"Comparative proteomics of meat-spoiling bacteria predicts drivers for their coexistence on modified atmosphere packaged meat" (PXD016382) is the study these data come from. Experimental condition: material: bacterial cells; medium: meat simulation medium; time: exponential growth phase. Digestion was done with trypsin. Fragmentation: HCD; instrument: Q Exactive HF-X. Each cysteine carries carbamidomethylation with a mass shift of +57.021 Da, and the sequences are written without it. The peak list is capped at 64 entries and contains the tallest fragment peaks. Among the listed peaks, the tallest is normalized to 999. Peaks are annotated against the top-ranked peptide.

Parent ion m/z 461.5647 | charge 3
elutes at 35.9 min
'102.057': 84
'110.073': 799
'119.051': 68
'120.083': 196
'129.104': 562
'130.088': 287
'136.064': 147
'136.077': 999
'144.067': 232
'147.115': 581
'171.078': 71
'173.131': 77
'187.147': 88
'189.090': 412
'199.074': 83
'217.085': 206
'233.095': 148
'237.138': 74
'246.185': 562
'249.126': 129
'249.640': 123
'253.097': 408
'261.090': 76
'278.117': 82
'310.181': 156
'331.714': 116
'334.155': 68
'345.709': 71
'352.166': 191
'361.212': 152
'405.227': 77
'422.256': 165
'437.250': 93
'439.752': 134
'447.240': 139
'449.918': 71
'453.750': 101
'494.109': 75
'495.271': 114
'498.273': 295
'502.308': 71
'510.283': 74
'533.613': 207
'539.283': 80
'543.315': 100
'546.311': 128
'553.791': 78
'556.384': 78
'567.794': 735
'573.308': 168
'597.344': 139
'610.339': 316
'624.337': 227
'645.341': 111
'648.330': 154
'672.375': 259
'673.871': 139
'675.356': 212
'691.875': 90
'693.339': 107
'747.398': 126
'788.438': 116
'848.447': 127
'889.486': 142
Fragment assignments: y1 +K 147.115, y2 +Y 310.181, y3 +H 447.240, y4 +V 546.311, y5 +E 675.356, y6 +L 788.438, y7 +T 889.486, b2 +YN 278.117, y1-H2O 129.104, y1-NH3 130.088, b2-NH3 261.090, imm(E) 102.057, imm(H) 110.073, imm(Y) 136.077
Rank 1: YNSETLEVHYK
P(correct): 0.99
Runners-up: n/a
Elemental formula: C62H91N15O21
Monoisotopic mass: 1381.6514 Da
Error: +15.1 ppm
Backbone bonds with an ion: 8 of 10
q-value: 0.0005
Observed mass: 1381.672 Da
Order not shown by the fragments: Y1-N2, S3-E4